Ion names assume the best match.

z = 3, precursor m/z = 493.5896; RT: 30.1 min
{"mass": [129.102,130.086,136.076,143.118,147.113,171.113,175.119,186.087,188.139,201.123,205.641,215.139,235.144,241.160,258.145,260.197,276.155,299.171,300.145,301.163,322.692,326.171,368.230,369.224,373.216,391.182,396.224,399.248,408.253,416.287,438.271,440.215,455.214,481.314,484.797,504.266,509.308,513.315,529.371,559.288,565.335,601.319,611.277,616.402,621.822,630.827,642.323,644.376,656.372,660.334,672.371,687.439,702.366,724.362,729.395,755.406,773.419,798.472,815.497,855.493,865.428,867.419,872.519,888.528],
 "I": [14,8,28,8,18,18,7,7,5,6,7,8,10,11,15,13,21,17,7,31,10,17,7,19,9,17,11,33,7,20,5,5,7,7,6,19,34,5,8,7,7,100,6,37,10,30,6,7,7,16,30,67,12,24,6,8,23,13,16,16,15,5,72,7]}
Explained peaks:
mz,ion
147.113,y1
276.155,y2
391.182,y3
504.266,y4
601.319,y5
301.163,y5^2
702.366,y6
865.428,y7
171.113,b1
299.171,b3
129.102,y1-H2O
130.086,y1-NH3
258.145,y2-H2O
143.118,a1
326.171,int(PLD)
455.214,int(PLDE)
136.076,imm(Y)
Suggested sequence: [Carbamidomethyl]-IGAMLAYTPLDEK - 0.60 / IGAM[Carbamidomethyl]LAYTPLDEK - 0.10
Precursor neutral mass: 1477.747 Da

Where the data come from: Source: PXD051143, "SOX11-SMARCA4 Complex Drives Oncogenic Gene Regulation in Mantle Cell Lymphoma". The biological source of the sample is Homo sapiens. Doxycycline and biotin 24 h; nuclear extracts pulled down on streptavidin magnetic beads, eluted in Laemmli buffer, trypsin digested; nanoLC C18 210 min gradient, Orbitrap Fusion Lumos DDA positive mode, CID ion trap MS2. Sample details: strain: JVM2; material: nuclear protein extract; genotype: BioID2-SOX11 fusion; treatment: doxycycline 0.1 ug/mL and biotin 50 uM; time: 24 h; extract: streptavidin pull-down of biotinylated proteins. The peptides result from digestion with trypsin. Tandem mass spectra were obtained on Orbitrap Fusion Lumos by means of HCD fragmentation.